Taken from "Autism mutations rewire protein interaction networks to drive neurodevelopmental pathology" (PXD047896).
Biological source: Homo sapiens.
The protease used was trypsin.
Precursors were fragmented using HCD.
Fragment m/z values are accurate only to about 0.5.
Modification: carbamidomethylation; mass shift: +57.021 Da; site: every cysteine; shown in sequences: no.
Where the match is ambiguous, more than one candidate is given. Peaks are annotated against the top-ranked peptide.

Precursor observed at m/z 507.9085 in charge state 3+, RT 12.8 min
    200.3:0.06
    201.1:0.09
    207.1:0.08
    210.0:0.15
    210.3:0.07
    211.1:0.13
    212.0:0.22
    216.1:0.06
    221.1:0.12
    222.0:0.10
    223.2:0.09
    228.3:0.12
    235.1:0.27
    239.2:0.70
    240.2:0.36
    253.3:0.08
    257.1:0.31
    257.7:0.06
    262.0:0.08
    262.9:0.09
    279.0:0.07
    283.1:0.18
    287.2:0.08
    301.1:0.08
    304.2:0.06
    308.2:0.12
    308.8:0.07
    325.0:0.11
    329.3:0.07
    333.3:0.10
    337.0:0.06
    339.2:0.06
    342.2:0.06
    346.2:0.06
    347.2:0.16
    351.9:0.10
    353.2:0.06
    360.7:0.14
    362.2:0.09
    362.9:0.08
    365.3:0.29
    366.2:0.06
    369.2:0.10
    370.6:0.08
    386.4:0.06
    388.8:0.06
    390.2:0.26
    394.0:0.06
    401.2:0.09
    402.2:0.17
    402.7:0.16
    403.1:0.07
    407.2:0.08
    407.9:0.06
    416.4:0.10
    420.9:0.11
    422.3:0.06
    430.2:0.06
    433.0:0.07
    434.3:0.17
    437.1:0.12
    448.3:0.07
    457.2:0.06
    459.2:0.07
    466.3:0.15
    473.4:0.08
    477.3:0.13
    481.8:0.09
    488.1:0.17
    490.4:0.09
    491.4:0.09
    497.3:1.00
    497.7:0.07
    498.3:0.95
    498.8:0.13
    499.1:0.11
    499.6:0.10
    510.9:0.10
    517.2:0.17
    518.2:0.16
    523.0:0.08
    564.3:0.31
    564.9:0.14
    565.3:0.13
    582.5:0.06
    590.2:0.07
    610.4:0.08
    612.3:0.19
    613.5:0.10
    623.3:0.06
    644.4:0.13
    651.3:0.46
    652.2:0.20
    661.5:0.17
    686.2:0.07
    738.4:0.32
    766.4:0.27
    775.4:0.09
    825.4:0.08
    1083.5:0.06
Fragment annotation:
| m/z | ion |
|---|---|
| 333.3 | y3 |
| 390.2 | y4 |
| 477.3 | y5 |
| 239.2 | y5 2+ |
| 564.3 | y6 |
| 651.3 | y7 |
| 738.4 | y8 |
| 825.4 | y9 |
| 365.3 | b3 |
| 466.3 | b4 |
| 610.4 | b6 |
| 347.2 | b3-H2O |
| 366.2 | b3 isotope |
| 652.2 | y7 isotope |
Candidates, best first:
1) NIHTGSSSSSSSGSVK	99%
Modifications: none
Error: -2.0 ppm
Intensity explained: 23%
Cleavages seen: 10 of 15
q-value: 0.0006
Protein match: Uncharacterized protein KIAA0232 (KIAA0232, Q92628)
Species: Homo sapiens
Observed mass: 1520.704 Da